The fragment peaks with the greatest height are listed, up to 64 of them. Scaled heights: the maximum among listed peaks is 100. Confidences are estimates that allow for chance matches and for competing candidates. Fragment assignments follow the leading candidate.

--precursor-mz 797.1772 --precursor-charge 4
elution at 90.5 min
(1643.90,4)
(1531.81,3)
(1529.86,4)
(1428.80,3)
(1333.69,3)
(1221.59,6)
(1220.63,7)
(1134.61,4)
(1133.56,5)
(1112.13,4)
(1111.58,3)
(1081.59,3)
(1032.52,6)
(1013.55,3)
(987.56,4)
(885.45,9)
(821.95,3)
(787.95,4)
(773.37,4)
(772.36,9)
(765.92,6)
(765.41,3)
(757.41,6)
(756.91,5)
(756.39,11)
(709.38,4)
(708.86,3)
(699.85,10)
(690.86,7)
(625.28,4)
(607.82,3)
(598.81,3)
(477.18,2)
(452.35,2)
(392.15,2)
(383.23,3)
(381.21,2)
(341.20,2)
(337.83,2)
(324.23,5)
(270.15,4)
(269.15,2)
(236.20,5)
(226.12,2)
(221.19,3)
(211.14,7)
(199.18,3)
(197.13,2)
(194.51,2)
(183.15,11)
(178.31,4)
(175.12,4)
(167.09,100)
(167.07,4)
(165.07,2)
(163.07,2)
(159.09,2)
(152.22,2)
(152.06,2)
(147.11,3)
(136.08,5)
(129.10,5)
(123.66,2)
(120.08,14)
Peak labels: 147.11 [y1 +K]; 381.21 [y3 +FS]; 625.28 [y5 +ED]; 772.36 [y6 +F]; 885.45 [y7 +L]; 1032.52 [y8 +F]; 1133.56 [y9 +T]; 1333.69 [y11 +LS]; 1220.63 [y21(2+)]; 270.15 [b3 +TPA]; 383.23 [b4 +I]; 607.82 [b11(2+)]; 708.86 [b13(2+) +TT]; 765.41 [b14(2+) +L]; 821.95 [b15(2+) +I]; 129.10 [y1-H2O]; 598.81 [b11-H2O(2+)]; 699.85 [b13-H2O(2+)]; 756.39 [b14-H2O(2+)]; 324.23 [internal LIP]; 392.15 [internal FED]; 120.08 [imm. F]; 136.08 [imm. Y]
Proposed sequence: TPAIIYSVHTMTTLIPILSTFLFEDFSK (confidence 99%)
Molecular formula: C151H233N31O42S; Mass error: +0.8 ppm; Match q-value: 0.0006; From protein: Sigma intracellular receptor 2 (TMEM97, Q5BJF2); Location: 98-125; Organism: Homo sapiens

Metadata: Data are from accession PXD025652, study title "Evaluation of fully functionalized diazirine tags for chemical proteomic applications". Species sampled: Homo sapiens. The protein sample was treated with trypsin for digestion. Which instrument and fragmentation? Orbitrap Fusion Lumos and HCD.